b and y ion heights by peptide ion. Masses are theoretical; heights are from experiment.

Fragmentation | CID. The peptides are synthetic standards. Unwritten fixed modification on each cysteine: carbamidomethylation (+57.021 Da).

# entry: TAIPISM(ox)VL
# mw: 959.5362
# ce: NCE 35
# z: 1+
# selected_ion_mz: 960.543
mz=465.238 int=30 y4+
mz=496.313 int=20 b5+
mz=583.345 int=20 b6+
mz=675.375 int=999 y6+
mz=730.380 int=80 b7+
mz=788.459 int=120 y7+
mz=829.449 int=360 b8+
//

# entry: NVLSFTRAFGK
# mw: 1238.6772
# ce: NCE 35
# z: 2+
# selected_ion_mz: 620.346
mz=204.134 int=50 y2+
mz=214.119 int=170 b2+
mz=327.203 int=190 b3+
mz=351.203 int=70 y3+
mz=414.235 int=40 b4+
mz=422.240 int=60 y4+
mz=457.248 int=90 y8++
mz=513.790 int=999 y9++
mz=518.782 int=20 b9++
mz=563.324 int=90 y10++
mz=578.341 int=60 y5+
mz=662.351 int=20 b6+
mz=679.389 int=180 y6+
mz=818.452 int=90 b7+
mz=826.457 int=290 y7+
mz=889.489 int=130 b8+
mz=913.489 int=859 y8+
mz=1026.573 int=689 y9+
mz=1036.557 int=300 b9+
mz=1093.579 int=110 b10+
//

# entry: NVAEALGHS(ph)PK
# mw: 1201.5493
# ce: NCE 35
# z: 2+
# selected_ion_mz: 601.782
mz=214.119 int=220 b2+
mz=244.166 int=300 y2+
mz=285.156 int=190 b3+
mz=303.126 int=60 y5++
mz=359.668 int=20 y6++
mz=395.186 int=50 y7++
mz=396.704 int=40 b8++
mz=411.164 int=190 y3+
mz=414.198 int=90 b4+
mz=459.708 int=30 y8++
mz=480.203 int=10 b9++
mz=485.235 int=170 b5+
mz=495.226 int=999 y9++
mz=528.729 int=120 b10++
mz=544.760 int=320 y10++
mz=548.223 int=160 y4+
mz=605.244 int=20 y5+
mz=655.341 int=40 b7+
mz=718.328 int=330 y6+
mz=789.365 int=400 y7+
mz=792.400 int=180 b8+
mz=918.408 int=180 y8+
mz=959.398 int=180 b9+
mz=989.445 int=789 y9+
mz=1056.451 int=30 b10+
//

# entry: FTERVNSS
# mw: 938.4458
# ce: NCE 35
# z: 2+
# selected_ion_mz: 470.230
mz=193.082 int=279 y2+
mz=249.123 int=511 b2+
mz=307.125 int=116 y3+
mz=374.193 int=116 b6++
mz=378.166 int=209 b3+
mz=396.696 int=163 y7++
mz=406.193 int=93 y4+
mz=417.709 int=999 b7++
mz=534.267 int=163 b4+
mz=562.294 int=349 y5+
mz=633.336 int=465 b5+
mz=691.337 int=999 y6+
mz=747.378 int=743 b6+
mz=792.385 int=186 y7+
mz=834.410 int=163 b7+
//

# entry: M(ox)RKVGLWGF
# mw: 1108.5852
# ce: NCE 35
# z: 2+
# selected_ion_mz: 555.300
mz=166.086 int=182 y1+
mz=409.187 int=182 y3+
mz=432.239 int=91 b3+
mz=444.250 int=454 b7++
mz=472.760 int=999 b8++
mz=481.782 int=363 y8++
mz=531.307 int=182 b4+
mz=701.413 int=454 b6+
//

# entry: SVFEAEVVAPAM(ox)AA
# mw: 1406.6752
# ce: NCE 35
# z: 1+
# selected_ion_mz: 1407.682
mz=476.217 int=230 y5+
mz=534.256 int=20 b5+
mz=547.254 int=569 y6+
mz=646.323 int=190 y7+
mz=663.298 int=40 b6+
mz=745.391 int=60 y8+
mz=762.367 int=130 b7+
mz=861.435 int=150 b8+
mz=874.434 int=10 y9+
mz=932.472 int=999 b9+
mz=1029.525 int=30 b10+
mz=1074.514 int=20 y11+
mz=1100.562 int=60 b11+
mz=1221.582 int=40 y12+
mz=1247.598 int=390 b12+
mz=1318.635 int=689 b13+
mz=1320.650 int=40 y13+
//

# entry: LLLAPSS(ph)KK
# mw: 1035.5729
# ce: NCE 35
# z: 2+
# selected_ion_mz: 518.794
mz=147.113 int=40 y1+
mz=227.175 int=729 b2+
mz=265.123 int=10 y4++
mz=275.208 int=30 y2+
mz=313.649 int=100 y5++
mz=340.259 int=400 b3+
mz=349.168 int=50 y6++
mz=405.710 int=549 y7++
mz=411.297 int=350 b4+
mz=442.206 int=40 y3+
mz=445.741 int=100 b8++
mz=462.252 int=120 y8++
mz=508.349 int=70 b5+
mz=529.238 int=200 y4+
mz=626.291 int=729 y5+
mz=697.328 int=549 y6+
mz=762.380 int=20 b7+
mz=810.412 int=999 y7+
mz=890.475 int=50 b8+
//